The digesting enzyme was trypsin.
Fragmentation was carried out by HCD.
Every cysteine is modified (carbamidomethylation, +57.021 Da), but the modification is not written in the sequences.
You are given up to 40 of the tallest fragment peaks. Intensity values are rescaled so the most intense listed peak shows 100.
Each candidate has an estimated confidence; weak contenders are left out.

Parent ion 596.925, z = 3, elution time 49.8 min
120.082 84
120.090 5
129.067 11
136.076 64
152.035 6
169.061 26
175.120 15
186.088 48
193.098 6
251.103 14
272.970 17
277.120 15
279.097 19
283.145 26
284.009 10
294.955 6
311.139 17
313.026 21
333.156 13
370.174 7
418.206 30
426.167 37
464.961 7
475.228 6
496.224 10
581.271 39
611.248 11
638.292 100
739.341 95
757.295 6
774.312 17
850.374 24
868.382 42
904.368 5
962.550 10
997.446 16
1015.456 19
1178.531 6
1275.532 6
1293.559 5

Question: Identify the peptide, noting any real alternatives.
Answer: GQFYDYFETGYNER
Posterior probability: 0.99
Next best: n/a

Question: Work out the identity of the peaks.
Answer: 638.292 = y5, 739.341 = y6, 120.082 = imm F, 136.076 = imm Y, 186.088 = b2, 868.382 = y7, 581.271 = y4, 426.167 = internal FYD, 418.206 = y3, 169.061 = b2-NH3, 850.374 = y7-H2O, 279.097 = internal YD, 1015.456 = y8, 311.139 = y5-NH3++, 774.312 = b6, 997.446 = y8-H2O, 277.120 = internal FE, 175.120 = y1, 251.103 = internal YD-CO, 333.156 = b3, 611.248 = b5, 496.224 = b4, 370.174 = y6++, 1275.532 = y10-H2O